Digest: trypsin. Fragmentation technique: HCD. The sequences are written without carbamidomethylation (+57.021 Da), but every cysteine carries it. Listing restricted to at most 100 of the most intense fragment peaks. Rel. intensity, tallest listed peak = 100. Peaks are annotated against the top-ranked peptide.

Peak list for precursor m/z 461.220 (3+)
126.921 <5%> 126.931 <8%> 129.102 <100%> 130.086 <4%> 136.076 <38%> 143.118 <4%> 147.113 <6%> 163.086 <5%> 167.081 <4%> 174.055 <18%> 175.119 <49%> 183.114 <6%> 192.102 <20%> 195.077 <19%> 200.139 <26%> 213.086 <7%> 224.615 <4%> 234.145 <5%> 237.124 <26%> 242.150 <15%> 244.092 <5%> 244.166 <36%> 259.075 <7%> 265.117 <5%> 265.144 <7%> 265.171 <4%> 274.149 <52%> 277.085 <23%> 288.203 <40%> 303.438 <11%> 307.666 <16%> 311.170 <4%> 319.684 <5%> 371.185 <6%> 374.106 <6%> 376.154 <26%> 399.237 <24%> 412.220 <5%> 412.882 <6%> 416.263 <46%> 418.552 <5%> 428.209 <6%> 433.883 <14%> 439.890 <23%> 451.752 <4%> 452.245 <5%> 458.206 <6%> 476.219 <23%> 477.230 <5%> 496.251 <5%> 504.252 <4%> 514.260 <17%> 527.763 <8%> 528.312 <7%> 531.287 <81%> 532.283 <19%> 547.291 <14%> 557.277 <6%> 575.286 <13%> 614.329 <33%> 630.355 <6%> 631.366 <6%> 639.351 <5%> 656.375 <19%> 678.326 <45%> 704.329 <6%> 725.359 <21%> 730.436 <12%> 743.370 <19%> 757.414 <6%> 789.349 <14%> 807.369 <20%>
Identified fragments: 531.287 is y4, 175.119 is y1, 416.263 is y3, 678.326 is y5, 288.203 is y2, 614.329 is y5-CH4SO, 376.154 is int. M[Oxidation]EV, 200.139 is b2, 399.237 is y3-NH3, 439.890 is prec-CH4SO 3+, 476.219 is b4, 807.369 is y6, 743.370 is y6-CH4SO, 514.260 is y4-NH3, 789.349 is y6-H2O, 547.291 is a5, 575.286 is b5, 183.114 is b2-NH3, 458.206 is b4-H2O, 704.329 is b6, 557.277 is b5-H2O, 412.220 is b4-CH4SO, 504.252 is int. KM[Oxidation]EV
Suggested sequence: AKM[Oxidation]EVEM[Oxidation]DQIR
Est. probability: 0.99
Lower-ranked matches: none
Share of listed intensity explained: 46% | Bonds covered: 8 of 10 | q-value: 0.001 | Order not fixed by the main ion series: A1-K2, M3-E4